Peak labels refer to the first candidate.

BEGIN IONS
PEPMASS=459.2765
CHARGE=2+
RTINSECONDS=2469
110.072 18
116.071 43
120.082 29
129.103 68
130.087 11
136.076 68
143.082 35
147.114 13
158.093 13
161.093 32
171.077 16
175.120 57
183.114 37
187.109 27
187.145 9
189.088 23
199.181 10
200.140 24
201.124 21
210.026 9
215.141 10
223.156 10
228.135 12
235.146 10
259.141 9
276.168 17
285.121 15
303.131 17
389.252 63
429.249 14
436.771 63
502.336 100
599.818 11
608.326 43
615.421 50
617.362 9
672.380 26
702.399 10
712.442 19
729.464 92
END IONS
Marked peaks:
y1 +R: 175.120
y2 +T: 276.168
y3 +L: 389.252
y4 +L: 502.336
y5 +L: 615.421
y6 +N: 729.464
b2 +ST: 189.088
b3 +N: 303.131
y1-NH3: 158.093
y2-NH3: 259.141
y6-NH3: 712.442
b2-H2O: 171.077
b3-H2O: 285.121
a2: 161.093
internal-LT-CO: 187.145
internal-NL-CO: 200.140
internal-LT: 215.141
internal-NL: 228.135
Rank 1: STNLLLTR [0.99]
Mods: none | Monoisotopic mass: 916.5342 Da | Error: +4.6 ppm | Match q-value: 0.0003 | Neutral mass: 916.538 Da

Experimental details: Organisms in this study: Mus musculus and Rattus norvegicus. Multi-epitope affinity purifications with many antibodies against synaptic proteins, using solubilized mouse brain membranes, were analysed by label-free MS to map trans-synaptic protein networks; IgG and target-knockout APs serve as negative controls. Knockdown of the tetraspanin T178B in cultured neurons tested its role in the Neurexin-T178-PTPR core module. Digested with trypsin. The technique used to fragment the peptides was HCD.